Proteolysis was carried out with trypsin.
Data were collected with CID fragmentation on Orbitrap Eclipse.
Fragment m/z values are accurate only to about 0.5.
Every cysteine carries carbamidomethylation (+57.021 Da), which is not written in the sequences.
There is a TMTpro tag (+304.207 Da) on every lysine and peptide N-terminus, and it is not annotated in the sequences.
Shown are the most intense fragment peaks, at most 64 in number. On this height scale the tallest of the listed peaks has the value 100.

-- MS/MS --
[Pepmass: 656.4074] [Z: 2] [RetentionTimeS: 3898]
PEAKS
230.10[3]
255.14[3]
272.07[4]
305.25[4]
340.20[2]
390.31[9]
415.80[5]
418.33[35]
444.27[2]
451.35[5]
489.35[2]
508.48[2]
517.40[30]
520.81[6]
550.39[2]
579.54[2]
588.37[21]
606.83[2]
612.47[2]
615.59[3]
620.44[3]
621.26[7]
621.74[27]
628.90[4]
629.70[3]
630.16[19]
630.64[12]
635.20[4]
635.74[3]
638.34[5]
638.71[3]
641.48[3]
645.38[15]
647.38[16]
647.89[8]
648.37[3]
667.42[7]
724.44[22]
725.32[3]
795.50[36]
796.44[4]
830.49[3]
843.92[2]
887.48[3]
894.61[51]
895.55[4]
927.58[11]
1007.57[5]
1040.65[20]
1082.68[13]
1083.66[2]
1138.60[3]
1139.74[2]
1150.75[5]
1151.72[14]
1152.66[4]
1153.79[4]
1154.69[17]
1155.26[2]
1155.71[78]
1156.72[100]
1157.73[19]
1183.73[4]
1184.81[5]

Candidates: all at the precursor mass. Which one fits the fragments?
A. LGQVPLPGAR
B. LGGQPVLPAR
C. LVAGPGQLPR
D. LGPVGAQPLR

LVAGPGQLPR, labeled C. Number of matched b and y ions: 3 for A, 3 for B, 11 for C and 4 for D.

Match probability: 99%
Marked peaks: 255.14 = y2-NH3, 272.07 = y2, 390.31 = a1, 418.33 = b1, 489.35 = a2, 517.40 = b2, 588.37 = b3, 645.38 = b4, 647.38 = precursor-H2O 2+, 667.42 = y6, 724.44 = y7, 725.32 = y7 isotope, 795.50 = y8, 796.44 = y8 isotope, 894.61 = y9, 895.55 = y9 isotope, 927.58 = b7, 1040.65 = b8